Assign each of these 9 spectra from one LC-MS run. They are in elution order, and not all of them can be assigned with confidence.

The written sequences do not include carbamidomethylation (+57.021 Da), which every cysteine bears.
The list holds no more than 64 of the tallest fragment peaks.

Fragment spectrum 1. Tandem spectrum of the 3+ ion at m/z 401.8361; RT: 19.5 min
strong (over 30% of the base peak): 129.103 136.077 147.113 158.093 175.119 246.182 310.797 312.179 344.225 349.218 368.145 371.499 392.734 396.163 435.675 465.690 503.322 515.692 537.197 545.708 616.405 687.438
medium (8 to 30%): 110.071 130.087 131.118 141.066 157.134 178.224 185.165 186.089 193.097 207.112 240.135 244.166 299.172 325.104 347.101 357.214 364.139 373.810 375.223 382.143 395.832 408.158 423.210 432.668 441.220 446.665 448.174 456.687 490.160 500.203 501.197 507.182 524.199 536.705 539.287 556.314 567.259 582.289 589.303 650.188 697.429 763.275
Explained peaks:
y1	175.12
y2	312.18
y3	441.22
y7++	465.69
y7+++	310.80
y8++	545.71
y8+++	364.14
b6	763.28
y1-NH3	158.09
y3-H2O	423.21
y6-H2O++	408.16
y7-H2O++	456.69
y8-H2O++	536.71
y8-NH3++	537.20
prec-H2O+++	395.83
prec-NH3+++	396.16
int. PQPE[Cation:Ca]	490.16
imm. H	110.07
Interpretation: ICPQPEEHR + a calcium ion in place of two protons (+37.947 Da) (site open) [0.90]
Precursor neutral mass: 1202.486 Da

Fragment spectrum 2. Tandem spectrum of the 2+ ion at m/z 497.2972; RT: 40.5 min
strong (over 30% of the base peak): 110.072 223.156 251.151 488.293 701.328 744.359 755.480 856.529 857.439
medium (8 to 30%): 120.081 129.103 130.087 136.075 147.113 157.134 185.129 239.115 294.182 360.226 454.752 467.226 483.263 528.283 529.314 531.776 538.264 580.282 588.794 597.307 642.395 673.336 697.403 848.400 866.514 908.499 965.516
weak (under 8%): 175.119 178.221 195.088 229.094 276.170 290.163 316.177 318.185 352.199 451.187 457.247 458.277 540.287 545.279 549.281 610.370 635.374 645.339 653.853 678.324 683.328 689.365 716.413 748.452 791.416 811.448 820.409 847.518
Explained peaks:
y1	175.12
y4	458.28
y5	529.31
y6	642.40
y7	755.48
y8	856.53
b2	239.12
b3	352.20
prec-H2O++	488.29
imm. H	110.07
Interpretation: HTLLASPVR [0.99]
Share of listed intensity explained: 33% | Precursor neutral mass: 992.580 Da | Order taken from the database: S6-V8

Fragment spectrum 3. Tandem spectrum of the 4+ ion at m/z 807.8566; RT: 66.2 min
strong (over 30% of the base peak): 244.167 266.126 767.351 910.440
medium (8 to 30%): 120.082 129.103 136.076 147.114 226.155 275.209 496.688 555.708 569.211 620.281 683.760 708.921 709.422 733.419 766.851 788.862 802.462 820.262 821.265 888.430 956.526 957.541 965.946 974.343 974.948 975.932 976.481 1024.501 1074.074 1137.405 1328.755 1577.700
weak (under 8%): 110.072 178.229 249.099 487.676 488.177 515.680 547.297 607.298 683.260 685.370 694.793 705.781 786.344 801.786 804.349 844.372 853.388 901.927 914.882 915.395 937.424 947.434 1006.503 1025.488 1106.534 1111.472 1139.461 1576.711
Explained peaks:
y1	147.11
y2	244.17
y15++	910.44
y15+++	607.30
y17++	1024.50
b2	266.13
b6	820.26
y1-H2O	129.10
y2-H2O	226.16
y15-NH3++	901.93
b2-NH3	249.10
int. FRKD	547.30
imm. H	110.07
imm. F	120.08
imm. Y	136.08
b6 isotope	821.27
Interpretation: HQPQEFPTYVEPTNDEICEAFRKDPK + an iron(III) ion in place of three protons (+52.911 Da) (site open) [0.40]
Precursor neutral mass: 3227.397 Da

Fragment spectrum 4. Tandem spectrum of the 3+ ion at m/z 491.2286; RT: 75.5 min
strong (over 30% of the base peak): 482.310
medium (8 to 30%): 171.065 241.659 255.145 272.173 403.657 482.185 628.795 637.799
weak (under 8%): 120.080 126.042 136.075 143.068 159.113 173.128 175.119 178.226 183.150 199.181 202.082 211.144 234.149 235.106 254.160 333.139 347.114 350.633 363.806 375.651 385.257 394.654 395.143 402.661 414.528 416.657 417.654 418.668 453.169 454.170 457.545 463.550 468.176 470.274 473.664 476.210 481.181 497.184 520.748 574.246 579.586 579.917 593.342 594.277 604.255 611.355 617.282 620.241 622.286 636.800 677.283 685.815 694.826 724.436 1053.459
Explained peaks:
y1	175.12
y2	272.17
y3	385.26
y4	482.31
y4++	241.66
y5	611.36
y6	724.44
y2-H2O	254.16
y2-NH3	255.15
y5-H2O	593.34
Interpretation: EDEEDELEPIPR at M+1 [0.45] or EDEEDELEIPPR at M+1 [0.30]
Two adjacent residues could be the other way round.
Precursor neutral mass: 1470.664 Da (M+1 peak)

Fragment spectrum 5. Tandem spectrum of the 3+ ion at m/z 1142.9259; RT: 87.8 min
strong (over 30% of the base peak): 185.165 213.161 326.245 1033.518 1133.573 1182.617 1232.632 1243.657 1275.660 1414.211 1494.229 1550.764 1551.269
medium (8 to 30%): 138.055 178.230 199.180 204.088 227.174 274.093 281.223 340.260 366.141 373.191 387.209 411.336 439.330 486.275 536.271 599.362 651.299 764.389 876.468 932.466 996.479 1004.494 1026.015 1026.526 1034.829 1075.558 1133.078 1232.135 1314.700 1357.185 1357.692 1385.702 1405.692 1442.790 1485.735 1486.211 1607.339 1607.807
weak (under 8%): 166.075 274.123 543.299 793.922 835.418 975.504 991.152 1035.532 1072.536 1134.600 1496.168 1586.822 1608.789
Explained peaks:
y5	536.27
y6	651.30
y7	764.39
y8	835.42
y10	1033.52
y12	1243.66
y13	1314.70
y14	1442.79
y16	1586.82
y16++	793.92
y19++	975.50
y20++	1026.02
y21++	1075.56
y22++	1133.08
y23++	1182.62
y24++	1232.14
y25++	1275.66
y26++	1357.19
y27++	1385.70
y28++	1414.21
y29++	1494.23
y30++	1550.76
b2	213.16
b3	326.25
b4	439.33
b5	599.36
b8	876.47
y28-NH3++	1405.69
a2	185.17
a4	411.34
int. LI-CO	199.18
int. LI	227.17
int. LC	274.12
int. LIL	340.26
int. ILC	387.21
y20++ isotope	1026.53
y22++ isotope	1133.57
y24++ isotope	1232.63
y26++ isotope	1357.69
y30++ isotope	1551.27
Interpretation: VLILCGGYSVVDVTSFEGSKAPIPTALDTNSSK at M+1 [0.99]
Share of listed intensity explained: 82% | Precursor neutral mass: 3425.756 Da (M+1 peak) | Order taken from the database: V1-L2, S15-E17, G18-S19, P22-I23, P24-T25, T29-K33

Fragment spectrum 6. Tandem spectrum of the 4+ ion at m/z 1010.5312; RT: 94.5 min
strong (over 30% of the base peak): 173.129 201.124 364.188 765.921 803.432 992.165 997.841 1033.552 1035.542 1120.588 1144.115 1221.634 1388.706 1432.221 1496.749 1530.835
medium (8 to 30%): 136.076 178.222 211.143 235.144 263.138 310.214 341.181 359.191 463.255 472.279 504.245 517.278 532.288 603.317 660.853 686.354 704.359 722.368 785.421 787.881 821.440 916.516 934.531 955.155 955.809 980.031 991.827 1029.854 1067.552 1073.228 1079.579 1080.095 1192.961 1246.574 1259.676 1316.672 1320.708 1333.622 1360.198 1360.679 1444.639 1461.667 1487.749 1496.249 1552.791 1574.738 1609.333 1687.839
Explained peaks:
y4	532.29
y8	1033.55
y8++	517.28
y9	1120.59
y10	1221.63
y11	1320.71
y11++	660.85
y13	1530.84
y13++	765.92
y19++	1079.58
y20++	1144.12
y23++	1316.67
y24++	1360.20
y25++	1388.71
y26++	1432.22
y26+++	955.16
y27++	1496.25
y27+++	997.84
y28++	1552.79
y28+++	1035.54
y29++	1609.33
y29+++	1073.23
b2	201.12
b3	364.19
b4	463.26
b7	722.37
b8	821.44
b9	934.53
y27-NH3++	1487.75
b6-H2O	603.32
b7-H2O	704.36
b8-H2O	803.43
b9-H2O	916.52
a2	173.13
int. IP	211.14
int. YV-CO	235.14
int. YV	263.14
int. PIV	310.21
int. VSAT	359.19
imm. Y	136.08
y27++ isotope	1496.75
Interpretation: SIYVSATVILQSGSDMVEAERTGIPIVTSPYQIHFTK at M+1 [0.90]
Share of listed intensity explained: 77% | Precursor neutral mass: 4038.096 Da (M+1 peak) | Order taken from the database: S1-I2, S5-T7, D15-V17, A19-I24, P25-I26, P30-I33, H34-K37

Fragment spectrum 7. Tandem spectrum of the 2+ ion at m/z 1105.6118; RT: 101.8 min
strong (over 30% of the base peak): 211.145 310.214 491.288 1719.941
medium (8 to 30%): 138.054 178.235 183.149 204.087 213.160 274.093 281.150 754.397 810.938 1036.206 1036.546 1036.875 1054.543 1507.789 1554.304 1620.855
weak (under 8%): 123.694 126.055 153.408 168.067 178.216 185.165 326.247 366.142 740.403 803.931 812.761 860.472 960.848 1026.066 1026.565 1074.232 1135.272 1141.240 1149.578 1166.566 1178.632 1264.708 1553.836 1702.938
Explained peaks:
y2	281.15
y4	491.29
b2	213.16
b3	326.25
b9	1054.54
b11	1264.71
b13	1507.79
b13++	754.40
b14	1620.86
b14++	810.94
b15	1719.94
b15++	860.47
b9-H2O	1036.55
b15-NH3	1702.94
a2	185.17
a9	1026.57
int. PL-CO	183.15
int. PL	211.15
int. LVP	310.21
Interpretation: IVLLDESFHPLNELVPLVY [0.90]
Share of listed intensity explained: 71% | Precursor neutral mass: 2209.209 Da | Order taken from the database: I1-V2, L4-H9, P10-L11, N12-E13, P16-L17, V18-Y19

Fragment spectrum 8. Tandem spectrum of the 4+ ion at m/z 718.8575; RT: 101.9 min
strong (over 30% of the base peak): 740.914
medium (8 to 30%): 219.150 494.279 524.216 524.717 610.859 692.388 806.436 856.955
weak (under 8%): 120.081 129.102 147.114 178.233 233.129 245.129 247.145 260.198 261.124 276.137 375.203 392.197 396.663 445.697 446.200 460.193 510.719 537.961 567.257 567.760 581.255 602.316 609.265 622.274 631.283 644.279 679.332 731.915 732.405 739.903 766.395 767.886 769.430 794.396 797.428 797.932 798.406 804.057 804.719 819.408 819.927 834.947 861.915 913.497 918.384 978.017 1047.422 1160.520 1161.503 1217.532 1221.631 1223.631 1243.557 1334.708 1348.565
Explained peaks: nothing assigned
Interpretation: no reliable match
Precursor neutral mass: 2871.401 Da

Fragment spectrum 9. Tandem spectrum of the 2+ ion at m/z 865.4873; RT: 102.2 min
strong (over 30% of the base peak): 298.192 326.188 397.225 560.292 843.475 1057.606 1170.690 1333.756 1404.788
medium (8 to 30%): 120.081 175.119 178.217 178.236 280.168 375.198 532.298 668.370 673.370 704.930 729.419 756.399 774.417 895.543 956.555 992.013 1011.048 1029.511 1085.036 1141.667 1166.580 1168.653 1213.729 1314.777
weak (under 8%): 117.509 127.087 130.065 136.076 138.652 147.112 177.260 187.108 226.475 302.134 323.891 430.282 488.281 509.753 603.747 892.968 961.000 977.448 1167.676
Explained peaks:
y1	175.12
y3	375.20
y4	488.28
y6	729.42
y7	843.48
y8	956.56
y9	1057.61
y10	1170.69
y11	1333.76
y12	1404.79
b2	326.19
b3	397.23
b4	560.29
b5	673.37
b6	774.42
b6-H2O	756.40
a2	298.19
imm. Y	136.08
Interpretation: [Delta:H(2)C(2)]-LWAYLTINQLLAER [0.85]
Share of listed intensity explained: 70% | Precursor neutral mass: 1728.960 Da | Order taken from the database: L1-W2, Q9-L10, A12-E13

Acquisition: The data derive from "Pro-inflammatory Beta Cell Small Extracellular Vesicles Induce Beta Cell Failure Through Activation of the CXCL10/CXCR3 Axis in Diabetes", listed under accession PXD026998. The sample is from Mus musculus. The sample: strain: MIN6; material: small extracellular vesicles from beta cells; treatment: pro-inflammatory cytokines. Proteins were cut into peptides with trypsin. The peptide ions were fragmented by HCD; the mass spectrometer was Orbitrap Fusion Lumos.